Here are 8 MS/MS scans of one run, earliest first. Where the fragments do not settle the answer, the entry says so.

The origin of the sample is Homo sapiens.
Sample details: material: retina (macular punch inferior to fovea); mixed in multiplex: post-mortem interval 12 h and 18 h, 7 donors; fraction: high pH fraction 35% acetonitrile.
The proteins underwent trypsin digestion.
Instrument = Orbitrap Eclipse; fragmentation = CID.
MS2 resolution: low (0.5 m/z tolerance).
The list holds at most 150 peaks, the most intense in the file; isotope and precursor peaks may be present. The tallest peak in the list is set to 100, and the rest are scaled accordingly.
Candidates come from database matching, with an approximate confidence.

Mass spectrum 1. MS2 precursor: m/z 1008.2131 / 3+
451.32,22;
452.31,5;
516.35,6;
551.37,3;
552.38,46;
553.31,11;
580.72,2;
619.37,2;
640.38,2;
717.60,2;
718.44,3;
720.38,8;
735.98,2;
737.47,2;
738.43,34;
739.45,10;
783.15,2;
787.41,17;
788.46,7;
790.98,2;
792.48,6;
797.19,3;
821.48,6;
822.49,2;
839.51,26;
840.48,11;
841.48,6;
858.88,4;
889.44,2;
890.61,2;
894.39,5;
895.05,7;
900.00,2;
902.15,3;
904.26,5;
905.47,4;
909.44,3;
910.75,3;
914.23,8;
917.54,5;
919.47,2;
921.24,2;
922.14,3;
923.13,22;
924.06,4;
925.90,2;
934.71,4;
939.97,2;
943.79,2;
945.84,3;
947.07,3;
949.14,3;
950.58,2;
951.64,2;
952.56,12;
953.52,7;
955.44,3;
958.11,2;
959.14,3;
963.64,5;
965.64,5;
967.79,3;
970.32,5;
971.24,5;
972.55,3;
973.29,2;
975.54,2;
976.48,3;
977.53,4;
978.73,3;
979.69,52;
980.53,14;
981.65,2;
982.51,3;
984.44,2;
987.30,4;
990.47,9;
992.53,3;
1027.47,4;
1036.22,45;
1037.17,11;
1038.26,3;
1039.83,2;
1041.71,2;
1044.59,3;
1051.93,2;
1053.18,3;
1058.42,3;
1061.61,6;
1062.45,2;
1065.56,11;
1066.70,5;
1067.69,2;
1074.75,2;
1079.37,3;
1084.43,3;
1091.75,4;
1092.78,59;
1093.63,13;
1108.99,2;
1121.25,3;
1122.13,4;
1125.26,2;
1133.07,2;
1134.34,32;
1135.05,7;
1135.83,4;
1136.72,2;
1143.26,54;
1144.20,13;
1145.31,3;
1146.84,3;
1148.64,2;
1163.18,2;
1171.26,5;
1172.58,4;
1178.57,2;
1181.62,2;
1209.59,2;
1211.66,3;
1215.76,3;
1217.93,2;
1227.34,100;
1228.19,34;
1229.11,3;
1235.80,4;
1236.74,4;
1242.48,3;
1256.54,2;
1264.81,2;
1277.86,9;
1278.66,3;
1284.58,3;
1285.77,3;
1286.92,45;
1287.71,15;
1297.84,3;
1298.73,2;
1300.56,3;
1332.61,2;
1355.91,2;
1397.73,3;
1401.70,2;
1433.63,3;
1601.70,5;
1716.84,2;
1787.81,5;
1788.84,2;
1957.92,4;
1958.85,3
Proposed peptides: {"[+304.2071]-TFSFPC[+57.0215]QQTSLDAGILITWTK[+304.2071]": "99%"}
Peak labels: 451.32 = y1, 452.31 = y1 13C, 552.38 = y2, 640.38 = b3, 720.38 = y3-H2O, 738.43 = y3, 739.45 = y3 13C, 787.41 = b4, 788.46 = b4 13C, 821.48 = y4-H2O, 839.51 = y4, 840.48 = y4 13C, 914.23 = b14-H2O 2+, 923.13 = b14 2+, 952.56 = y5, 953.52 = y5 13C, 979.69 = b15 2+, 990.47 = y15 2+, 1036.22 = b16 2+, 1044.59 = b6, 1065.56 = y6, 1066.70 = y6 13C, 1092.78 = b17 2+, 1134.34 = b18-H2O 2+, 1143.26 = b18 2+, 1172.58 = b7, 1227.34 = b19-H2O 2+, 1277.86 = b20-H2O 2+, 1286.92 = b20 2+, 1401.70 = b9, 1601.70 = b11, 1716.84 = b12, 1787.81 = b13, 1788.84 = b13 13C, 1957.92 = b15, 1958.85 = b15 13C

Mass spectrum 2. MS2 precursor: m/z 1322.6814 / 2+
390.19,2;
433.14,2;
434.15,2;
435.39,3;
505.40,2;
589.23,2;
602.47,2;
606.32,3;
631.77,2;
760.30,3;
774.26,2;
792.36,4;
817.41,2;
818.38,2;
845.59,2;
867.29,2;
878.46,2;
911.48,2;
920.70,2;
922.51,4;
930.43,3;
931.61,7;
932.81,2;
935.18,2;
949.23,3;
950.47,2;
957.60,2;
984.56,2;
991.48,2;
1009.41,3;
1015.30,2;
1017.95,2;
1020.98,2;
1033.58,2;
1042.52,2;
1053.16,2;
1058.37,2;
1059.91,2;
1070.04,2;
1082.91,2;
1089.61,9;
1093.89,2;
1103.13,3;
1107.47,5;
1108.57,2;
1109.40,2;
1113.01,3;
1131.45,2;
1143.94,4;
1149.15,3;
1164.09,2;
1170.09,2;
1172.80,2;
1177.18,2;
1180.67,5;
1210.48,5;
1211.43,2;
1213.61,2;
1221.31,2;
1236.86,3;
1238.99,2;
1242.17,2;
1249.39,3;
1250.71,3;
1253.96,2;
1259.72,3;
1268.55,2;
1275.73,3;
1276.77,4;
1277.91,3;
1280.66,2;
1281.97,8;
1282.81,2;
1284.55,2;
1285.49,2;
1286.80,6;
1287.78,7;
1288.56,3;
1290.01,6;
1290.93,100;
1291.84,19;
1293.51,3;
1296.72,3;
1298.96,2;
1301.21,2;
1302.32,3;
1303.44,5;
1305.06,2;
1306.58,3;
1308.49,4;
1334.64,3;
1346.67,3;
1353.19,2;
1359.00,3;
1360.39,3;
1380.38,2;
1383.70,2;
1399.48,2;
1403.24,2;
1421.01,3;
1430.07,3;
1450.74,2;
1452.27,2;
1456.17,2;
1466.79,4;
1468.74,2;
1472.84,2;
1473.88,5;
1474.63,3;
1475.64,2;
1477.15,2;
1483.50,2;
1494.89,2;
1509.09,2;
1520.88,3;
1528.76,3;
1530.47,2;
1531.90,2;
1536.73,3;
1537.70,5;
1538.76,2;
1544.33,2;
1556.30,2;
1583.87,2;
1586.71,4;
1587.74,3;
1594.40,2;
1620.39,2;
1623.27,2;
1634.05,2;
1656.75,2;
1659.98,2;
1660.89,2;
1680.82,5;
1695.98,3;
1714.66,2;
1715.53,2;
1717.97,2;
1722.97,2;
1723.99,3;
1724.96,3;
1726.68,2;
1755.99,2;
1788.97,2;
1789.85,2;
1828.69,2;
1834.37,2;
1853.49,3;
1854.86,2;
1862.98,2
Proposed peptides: {"[+304.2071]-EATWESVSM[+15.9949]MLQLGGTVIGSAR selected as M+1": "45%", "[+304.2071]-EATWESVSMM[+15.9949]LQLGGTVIGSAR selected as M+1": "35%"}
Same sequence; the site is what is uncertain.
Peak labels for the first candidate: 390.19 = y4, 434.15 = b1, 606.32 = b3, 760.30 = y8, 792.36 = b4, 817.41 = y9, 818.38 = y9 13C, 930.43 = y10, 1089.61 = b7-H2O, 1107.47 = b7, 1108.57 = b7 13C, 1536.73 = y15

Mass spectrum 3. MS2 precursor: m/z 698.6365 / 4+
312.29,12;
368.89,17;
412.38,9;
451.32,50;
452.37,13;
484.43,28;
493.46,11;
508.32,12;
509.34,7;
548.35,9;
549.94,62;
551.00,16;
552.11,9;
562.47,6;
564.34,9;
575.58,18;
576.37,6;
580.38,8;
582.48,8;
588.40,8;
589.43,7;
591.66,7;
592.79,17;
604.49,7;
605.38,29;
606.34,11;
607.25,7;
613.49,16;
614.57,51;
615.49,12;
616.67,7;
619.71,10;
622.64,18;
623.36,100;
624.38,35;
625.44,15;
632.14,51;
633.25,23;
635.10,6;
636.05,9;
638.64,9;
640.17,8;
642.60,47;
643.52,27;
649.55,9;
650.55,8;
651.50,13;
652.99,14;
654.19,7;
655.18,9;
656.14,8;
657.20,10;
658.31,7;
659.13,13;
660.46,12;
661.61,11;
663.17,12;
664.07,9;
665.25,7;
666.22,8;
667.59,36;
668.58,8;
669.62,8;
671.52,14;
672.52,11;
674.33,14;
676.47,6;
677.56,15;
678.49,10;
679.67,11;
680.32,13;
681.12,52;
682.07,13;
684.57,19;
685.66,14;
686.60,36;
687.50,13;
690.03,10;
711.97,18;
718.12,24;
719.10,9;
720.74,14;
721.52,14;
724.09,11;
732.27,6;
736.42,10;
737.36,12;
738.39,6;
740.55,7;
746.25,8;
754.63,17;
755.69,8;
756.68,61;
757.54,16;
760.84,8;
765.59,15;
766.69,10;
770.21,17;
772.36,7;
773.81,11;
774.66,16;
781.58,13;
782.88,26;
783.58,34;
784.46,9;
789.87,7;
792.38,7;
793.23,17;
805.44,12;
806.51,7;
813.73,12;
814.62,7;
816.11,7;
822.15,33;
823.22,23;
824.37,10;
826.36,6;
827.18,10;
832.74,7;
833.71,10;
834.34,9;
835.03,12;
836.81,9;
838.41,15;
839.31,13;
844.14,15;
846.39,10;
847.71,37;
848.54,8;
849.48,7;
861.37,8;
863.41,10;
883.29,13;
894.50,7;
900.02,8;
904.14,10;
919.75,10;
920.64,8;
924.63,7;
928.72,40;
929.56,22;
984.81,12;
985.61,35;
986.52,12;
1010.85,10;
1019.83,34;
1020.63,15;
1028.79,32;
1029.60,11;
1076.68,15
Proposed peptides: {"[+304.2071]-M[+15.9949]WVTFLEGSSALNVLSLN[+0.9840]GK[+304.2071]": "98%"}
Peak labels: 451.32 = y1, 508.32 = y2, 623.36 = y3, 624.38 = y3 13C, 632.14 = y9 2+, 667.59 = y10 2+, 736.42 = y4, 737.36 = b3, 738.39 = b3 13C, 754.63 = y12 2+, 765.59 = b11 2+, 822.15 = b12 2+, 838.41 = b4, 847.71 = y14 2+, 904.14 = y15 2+, 928.72 = b14 2+, 1028.79 = b16 2+

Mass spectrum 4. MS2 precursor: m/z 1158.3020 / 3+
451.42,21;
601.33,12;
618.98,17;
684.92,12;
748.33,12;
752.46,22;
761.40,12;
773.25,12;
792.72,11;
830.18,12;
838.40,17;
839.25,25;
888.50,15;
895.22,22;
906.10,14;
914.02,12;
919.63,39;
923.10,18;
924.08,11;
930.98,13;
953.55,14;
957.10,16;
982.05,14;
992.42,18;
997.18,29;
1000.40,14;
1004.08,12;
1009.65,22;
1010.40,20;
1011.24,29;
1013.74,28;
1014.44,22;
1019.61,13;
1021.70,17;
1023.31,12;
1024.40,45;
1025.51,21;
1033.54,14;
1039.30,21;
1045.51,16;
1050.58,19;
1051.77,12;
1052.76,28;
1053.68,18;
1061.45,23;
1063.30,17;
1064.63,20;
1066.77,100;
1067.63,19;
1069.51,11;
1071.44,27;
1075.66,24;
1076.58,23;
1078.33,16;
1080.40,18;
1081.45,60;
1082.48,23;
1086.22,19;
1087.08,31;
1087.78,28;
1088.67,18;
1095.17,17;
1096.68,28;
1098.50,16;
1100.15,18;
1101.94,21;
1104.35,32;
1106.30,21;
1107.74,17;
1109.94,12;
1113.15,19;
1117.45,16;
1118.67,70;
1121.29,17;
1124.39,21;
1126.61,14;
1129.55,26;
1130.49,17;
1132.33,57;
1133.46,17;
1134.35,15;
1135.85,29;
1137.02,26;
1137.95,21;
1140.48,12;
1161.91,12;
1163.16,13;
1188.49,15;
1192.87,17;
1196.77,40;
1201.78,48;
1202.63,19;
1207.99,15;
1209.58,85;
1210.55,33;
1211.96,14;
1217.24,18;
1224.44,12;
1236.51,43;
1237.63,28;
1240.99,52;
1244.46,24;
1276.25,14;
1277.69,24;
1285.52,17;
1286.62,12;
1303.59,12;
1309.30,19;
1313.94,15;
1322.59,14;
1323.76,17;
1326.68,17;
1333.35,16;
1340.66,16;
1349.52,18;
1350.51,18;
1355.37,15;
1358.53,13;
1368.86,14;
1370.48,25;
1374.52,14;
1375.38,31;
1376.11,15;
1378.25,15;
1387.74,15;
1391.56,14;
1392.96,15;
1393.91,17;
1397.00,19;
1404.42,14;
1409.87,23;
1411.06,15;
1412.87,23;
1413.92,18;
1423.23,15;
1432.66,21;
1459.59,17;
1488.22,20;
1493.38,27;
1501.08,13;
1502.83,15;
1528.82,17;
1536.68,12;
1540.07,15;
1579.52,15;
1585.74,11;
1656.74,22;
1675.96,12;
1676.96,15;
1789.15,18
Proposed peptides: {"[+304.2071]-MLVTAVGVNSQTGIIFTLLGAGGEEEEK[+304.2071] selected as M+1": "60%", "[+304.2071]-MLVTAVGVN[+0.9840]SQTGIIFTLLGAGGEEEEK[+304.2071]": "25%"}
Deamidation and a 13C precursor both add about 1 Da.
Peak labels for the first candidate: 451.42 = y1, 838.40 = y4, 895.22 = b15 2+, 919.63 = b6, 1024.40 = y6, 1025.51 = y6 13C, 1066.77 = b18-H2O 2+, 1075.66 = b8 or b18 2+, 1081.45 = y7, 1082.48 = y7 13C, 1098.50 = y18 2+, 1132.33 = b19 2+, 1209.58 = y9, 1210.55 = y9 13C, 1322.59 = y10, 1326.68 = y23 2+, 1412.87 = y25 2+, 1536.68 = y12, 1675.96 = b14

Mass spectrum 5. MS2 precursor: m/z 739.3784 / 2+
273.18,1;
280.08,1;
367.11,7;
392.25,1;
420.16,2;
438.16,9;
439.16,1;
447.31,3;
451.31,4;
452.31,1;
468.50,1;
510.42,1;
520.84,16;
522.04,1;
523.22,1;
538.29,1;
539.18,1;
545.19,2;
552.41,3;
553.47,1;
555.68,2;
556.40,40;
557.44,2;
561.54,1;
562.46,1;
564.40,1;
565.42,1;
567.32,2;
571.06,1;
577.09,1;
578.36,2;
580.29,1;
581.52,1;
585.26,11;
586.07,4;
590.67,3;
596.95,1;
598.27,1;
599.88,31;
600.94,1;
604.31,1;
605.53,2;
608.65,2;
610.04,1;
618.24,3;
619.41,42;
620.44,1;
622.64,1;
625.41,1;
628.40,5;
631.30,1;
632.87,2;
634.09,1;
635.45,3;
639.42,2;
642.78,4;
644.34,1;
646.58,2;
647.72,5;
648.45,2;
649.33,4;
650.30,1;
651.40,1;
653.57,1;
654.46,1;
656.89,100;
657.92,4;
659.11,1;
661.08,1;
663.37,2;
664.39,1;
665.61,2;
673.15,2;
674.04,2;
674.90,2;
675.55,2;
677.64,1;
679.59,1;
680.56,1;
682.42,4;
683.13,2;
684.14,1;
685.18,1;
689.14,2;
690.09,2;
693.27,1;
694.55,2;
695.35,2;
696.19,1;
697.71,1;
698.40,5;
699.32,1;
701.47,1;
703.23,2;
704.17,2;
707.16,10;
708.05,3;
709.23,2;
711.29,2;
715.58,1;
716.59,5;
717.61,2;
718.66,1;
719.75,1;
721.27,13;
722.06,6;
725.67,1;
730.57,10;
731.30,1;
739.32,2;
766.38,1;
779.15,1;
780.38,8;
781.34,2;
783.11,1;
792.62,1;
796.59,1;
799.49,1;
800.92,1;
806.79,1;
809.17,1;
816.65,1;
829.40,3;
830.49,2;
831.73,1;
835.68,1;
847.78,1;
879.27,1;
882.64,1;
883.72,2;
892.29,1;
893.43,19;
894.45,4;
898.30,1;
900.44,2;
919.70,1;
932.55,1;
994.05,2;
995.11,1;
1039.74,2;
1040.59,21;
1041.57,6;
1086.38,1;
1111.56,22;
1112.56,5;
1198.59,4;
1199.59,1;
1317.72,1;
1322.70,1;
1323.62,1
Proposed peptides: {"[+304.2071]-SWAMLFASGGF": "99%"}
Peak labels: 367.11 = y4, 438.16 = y5, 439.16 = y5 13C, 585.26 = y6, 586.07 = y6 13C, 649.33 = b3, 650.30 = b3 13C, 698.40 = y7, 699.32 = y7 13C, 730.57 = p-H2O 2+, 780.38 = b4, 781.34 = b4 13C, 829.40 = y8, 830.49 = y8 13C, 893.43 = b5, 894.45 = b5 13C, 900.44 = y9, 1040.59 = b6, 1041.57 = b6 13C, 1111.56 = b7, 1112.56 = b7 13C, 1198.59 = b8, 1199.59 = b8 13C

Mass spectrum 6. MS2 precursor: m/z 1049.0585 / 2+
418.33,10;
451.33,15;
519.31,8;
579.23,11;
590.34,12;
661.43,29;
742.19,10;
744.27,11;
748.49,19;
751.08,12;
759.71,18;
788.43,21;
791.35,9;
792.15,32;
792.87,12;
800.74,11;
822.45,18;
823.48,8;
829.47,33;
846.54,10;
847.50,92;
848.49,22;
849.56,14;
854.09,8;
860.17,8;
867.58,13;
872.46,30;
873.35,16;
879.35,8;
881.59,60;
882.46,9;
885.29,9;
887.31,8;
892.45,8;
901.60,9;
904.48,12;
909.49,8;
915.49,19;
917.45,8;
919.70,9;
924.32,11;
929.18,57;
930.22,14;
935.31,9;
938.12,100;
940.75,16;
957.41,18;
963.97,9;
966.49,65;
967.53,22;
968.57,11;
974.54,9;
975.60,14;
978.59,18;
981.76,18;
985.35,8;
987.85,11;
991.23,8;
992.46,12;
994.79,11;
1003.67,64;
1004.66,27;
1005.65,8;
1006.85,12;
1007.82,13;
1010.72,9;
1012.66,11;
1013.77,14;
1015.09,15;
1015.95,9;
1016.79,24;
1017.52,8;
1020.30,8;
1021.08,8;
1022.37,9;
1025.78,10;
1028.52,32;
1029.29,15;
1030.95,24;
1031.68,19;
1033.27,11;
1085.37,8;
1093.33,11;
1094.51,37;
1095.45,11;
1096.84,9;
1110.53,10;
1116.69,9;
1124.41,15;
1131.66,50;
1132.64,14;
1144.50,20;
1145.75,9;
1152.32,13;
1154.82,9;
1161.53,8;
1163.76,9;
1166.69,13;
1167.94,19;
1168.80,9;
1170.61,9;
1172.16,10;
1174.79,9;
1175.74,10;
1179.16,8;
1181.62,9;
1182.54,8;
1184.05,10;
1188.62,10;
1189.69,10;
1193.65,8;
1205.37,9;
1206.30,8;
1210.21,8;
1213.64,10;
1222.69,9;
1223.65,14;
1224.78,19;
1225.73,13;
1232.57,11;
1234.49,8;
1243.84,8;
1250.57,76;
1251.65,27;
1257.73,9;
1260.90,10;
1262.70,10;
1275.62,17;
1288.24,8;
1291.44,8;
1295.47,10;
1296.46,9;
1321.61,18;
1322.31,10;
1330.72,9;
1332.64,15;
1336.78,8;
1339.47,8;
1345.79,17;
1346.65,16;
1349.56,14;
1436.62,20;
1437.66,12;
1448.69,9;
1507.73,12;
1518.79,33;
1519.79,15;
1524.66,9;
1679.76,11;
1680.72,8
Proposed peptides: {"[+304.2071]-LTAASVGVQGSGWGWLGF": "99%"}
Peak labels: 418.33 = b1, 519.31 = b2, 579.23 = y5, 590.34 = b3, 661.43 = b4, 748.49 = b5, 822.45 = y7, 823.48 = y7 13C, 829.47 = b6-H2O, 847.50 = b6, 848.49 = b6 13C, 892.45 = y8-NH3, 904.48 = b7, 909.49 = y8, 966.49 = y9, 967.53 = y9 13C, 975.60 = a8, 1003.67 = b8, 1004.66 = b8 13C, 1094.51 = y10, 1095.45 = y10 13C, 1131.66 = b9, 1132.64 = b9 13C, 1188.62 = b10, 1189.69 = b10 13C, 1193.65 = y11, 1232.57 = y12-H2O, 1250.57 = y12, 1251.65 = y12 13C, 1257.73 = b11-H2O, 1275.62 = b11, 1332.64 = b12 or y13-NH3, 1349.56 = y13, 1436.62 = y14, 1437.66 = y14 13C, 1507.73 = y15, 1518.79 = b13, 1519.79 = b13 13C, 1679.76 = y17, 1680.72 = y17 13C

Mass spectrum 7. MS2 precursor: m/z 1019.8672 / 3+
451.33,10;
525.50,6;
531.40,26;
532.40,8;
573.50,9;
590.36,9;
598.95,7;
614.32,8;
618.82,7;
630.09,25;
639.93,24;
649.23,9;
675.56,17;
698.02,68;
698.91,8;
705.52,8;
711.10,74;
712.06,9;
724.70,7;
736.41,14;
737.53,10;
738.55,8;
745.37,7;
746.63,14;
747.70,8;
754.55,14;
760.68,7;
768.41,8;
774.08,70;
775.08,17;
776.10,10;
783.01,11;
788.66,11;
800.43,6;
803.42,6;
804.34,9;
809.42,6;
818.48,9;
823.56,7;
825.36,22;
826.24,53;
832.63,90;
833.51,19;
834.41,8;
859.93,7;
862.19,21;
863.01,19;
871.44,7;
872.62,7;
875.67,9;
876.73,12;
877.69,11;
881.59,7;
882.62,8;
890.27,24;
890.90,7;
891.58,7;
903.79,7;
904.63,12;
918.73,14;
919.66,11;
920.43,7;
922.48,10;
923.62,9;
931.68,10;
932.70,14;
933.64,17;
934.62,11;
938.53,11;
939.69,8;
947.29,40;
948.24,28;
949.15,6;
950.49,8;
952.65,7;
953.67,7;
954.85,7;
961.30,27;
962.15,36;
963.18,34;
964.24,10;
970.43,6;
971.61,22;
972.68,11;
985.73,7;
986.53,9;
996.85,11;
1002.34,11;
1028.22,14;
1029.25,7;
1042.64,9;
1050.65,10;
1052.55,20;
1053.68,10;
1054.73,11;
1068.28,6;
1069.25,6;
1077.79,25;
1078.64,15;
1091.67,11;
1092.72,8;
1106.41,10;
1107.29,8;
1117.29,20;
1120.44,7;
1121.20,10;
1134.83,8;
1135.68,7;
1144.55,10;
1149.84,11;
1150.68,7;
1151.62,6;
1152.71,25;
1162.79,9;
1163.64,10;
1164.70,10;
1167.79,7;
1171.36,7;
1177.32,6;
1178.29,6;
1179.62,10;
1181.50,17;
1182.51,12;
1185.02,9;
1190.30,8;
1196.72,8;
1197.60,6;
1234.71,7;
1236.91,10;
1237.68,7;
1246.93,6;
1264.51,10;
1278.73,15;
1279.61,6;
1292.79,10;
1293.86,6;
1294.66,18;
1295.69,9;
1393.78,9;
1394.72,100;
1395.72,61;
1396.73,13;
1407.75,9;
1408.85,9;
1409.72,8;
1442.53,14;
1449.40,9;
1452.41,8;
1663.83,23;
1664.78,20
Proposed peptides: {"[+304.2071]-IIPFC[+57.0215]DEVMQLLLENLGNENVHR": "90%"}
Peak labels: 525.50 = y4, 531.40 = b2, 532.40 = b2 13C, 768.41 = y6, 825.36 = y7, 826.24 = b11 2+, 882.62 = b12 2+, 938.53 = y8, 939.69 = y8 13C, 1050.65 = b6, 1052.55 = y9, 1053.68 = y9 13C, 1117.29 = b16 2+, 1179.62 = b7, 1181.50 = y10, 1182.51 = y10 13C, 1278.73 = b8, 1279.61 = b8 13C, 1294.66 = y11, 1295.69 = y11 13C, 1407.75 = y12, 1408.85 = y12 13C, 1442.53 = b22 2+

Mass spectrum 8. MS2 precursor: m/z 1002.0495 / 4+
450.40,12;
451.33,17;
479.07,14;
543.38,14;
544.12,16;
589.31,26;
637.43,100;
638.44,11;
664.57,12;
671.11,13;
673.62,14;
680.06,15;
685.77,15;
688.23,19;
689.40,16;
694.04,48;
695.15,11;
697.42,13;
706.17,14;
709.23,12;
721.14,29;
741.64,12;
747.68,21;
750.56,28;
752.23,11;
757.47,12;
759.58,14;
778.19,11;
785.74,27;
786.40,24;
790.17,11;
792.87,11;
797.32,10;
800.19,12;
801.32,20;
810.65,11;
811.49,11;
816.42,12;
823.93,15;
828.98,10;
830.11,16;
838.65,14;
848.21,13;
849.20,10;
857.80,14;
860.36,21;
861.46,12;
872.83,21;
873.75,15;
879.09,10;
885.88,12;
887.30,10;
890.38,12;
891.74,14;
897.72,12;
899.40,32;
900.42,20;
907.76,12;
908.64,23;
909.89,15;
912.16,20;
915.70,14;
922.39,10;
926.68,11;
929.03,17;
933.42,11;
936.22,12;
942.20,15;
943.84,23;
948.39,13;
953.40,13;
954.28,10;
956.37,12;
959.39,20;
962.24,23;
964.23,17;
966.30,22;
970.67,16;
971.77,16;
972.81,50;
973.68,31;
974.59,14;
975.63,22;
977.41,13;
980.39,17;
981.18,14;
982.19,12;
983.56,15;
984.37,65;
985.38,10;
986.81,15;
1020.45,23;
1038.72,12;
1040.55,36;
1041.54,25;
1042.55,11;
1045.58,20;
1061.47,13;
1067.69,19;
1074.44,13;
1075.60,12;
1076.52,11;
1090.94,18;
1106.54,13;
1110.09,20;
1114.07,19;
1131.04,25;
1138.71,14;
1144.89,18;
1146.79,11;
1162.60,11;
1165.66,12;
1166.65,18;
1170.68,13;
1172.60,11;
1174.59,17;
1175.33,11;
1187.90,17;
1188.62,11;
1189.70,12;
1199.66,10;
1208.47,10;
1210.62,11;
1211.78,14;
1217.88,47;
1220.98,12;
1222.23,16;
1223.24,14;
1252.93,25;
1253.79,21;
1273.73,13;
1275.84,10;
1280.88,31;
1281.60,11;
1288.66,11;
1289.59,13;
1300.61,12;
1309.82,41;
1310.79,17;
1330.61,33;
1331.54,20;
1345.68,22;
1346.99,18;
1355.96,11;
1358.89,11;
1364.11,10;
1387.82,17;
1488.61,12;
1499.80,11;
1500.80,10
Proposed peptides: {"[+304.2071]-SLLELGGNNAIIAFEDADLSLVVPSALFAAVGTAGQR selected as M+1": "90%"}
Peak labels: 589.31 = y6, 637.43 = b10 2+, 688.23 = y7, 694.04 = b11 2+, 929.03 = y19 2+, 977.41 = y10, 986.81 = y20 2+, 1217.88 = y24 2+, 1273.73 = b10, 1280.88 = b22 2+, 1309.82 = y26 2+, 1330.61 = b23 2+, 1345.68 = y14, 1499.80 = b12, 1500.80 = b12 13C